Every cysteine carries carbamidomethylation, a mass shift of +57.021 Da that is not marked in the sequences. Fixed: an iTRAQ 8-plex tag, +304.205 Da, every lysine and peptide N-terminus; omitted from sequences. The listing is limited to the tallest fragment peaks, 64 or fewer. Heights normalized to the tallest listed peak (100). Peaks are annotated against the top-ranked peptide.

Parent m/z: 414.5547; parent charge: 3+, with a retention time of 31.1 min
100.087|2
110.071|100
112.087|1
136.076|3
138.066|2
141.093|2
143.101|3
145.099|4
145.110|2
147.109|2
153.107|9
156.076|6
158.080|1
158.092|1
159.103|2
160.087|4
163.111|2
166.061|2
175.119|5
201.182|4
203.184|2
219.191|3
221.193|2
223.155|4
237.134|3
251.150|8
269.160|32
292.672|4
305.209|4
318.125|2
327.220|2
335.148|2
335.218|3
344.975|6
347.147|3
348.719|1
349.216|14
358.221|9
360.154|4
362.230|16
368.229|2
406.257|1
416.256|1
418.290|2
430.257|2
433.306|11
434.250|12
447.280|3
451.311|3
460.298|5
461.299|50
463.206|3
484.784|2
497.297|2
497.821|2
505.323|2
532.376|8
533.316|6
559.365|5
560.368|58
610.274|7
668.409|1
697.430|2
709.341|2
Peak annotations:
mz,ion
112.087,imm. R-NH3
158.092,y1-NH3
175.119,y1
305.209,whole tag
318.125,y2-NH3
335.148,y2
406.257,a1
434.250,b1
463.206,y3
505.323,a2
533.316,b2
610.274,y4
709.341,y5
Best candidate: EVVFQCR
ID confidence: 90%
Formula: C47[13C]7H88N15[15N]O15S
Calculated monoisotopic mass: 1240.6541 Da
Precursor error: -9.5 ppm
Matched intensity: 10%
Bond coverage: 6 of 6
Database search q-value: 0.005
Taxon: Penaeus vannamei
Precursor neutral mass: 1240.642 Da

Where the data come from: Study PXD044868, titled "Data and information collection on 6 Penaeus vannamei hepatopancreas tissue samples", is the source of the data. Sample origin: Penaeus vannamei. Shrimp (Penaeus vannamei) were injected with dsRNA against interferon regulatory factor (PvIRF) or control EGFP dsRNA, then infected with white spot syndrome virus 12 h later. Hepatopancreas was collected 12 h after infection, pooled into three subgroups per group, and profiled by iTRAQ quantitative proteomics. Sample conditions: material: hepatopancreas; treatment: white spot syndrome virus infection; time: 12 h post infection. For digestion, trypsin was used. The spectra were recorded on Q Exactive HF.